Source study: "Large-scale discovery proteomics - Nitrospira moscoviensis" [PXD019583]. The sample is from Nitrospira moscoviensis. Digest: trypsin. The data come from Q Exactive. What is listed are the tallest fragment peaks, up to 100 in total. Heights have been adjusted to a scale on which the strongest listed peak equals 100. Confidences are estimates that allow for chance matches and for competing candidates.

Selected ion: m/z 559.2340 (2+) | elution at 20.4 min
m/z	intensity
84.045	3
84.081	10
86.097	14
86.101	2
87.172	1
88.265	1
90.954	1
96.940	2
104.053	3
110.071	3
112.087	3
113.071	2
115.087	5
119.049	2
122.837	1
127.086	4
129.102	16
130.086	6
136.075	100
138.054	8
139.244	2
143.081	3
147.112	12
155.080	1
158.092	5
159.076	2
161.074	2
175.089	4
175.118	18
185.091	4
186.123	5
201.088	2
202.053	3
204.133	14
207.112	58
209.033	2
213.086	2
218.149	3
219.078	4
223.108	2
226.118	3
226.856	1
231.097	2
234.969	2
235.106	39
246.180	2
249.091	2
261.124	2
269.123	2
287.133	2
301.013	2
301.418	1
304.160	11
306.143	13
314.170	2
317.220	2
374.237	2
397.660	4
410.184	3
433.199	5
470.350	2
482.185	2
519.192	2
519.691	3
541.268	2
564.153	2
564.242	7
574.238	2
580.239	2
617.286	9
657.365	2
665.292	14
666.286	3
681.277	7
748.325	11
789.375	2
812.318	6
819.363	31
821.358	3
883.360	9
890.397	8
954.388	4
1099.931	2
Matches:
#1 YAAM(ox)TMEER: fairly high, 95%
Modifications: oxidation on M4
Share of listed intensity explained: 64%
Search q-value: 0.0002
Protein: Uncharacterized protein (NITMOv2_0925, A0A0K2G915)
Location: 47-55
Protein's organism: Nitrospira moscoviensis
Precursor neutral mass: 1116.453 Da
Stretches of unproven order: none
Peak labels: imm(E-H2O) at 84.045, imm(M) at 104.053, imm(R-NH3) at 112.087, int. AA-CO at 115.087, imm(Y) at 136.075, int. AA at 143.081, y1-NH3 at 158.092, y1 at 175.118, a2 at 207.112, int. AM(ox) at 219.078, b2 at 235.106, int. M(ox)T at 249.091, y2-NH3 at 287.133, y2 at 304.160, b3 at 306.143, y6-H2O++ at 397.660, y3 at 433.199, y4 at 564.242, y5 at 665.292, y6-CH4SO at 748.325, y6 at 812.318, y7-CH4SO at 819.363, y7 at 883.360, y8-CH4SO at 890.397, y8 at 954.388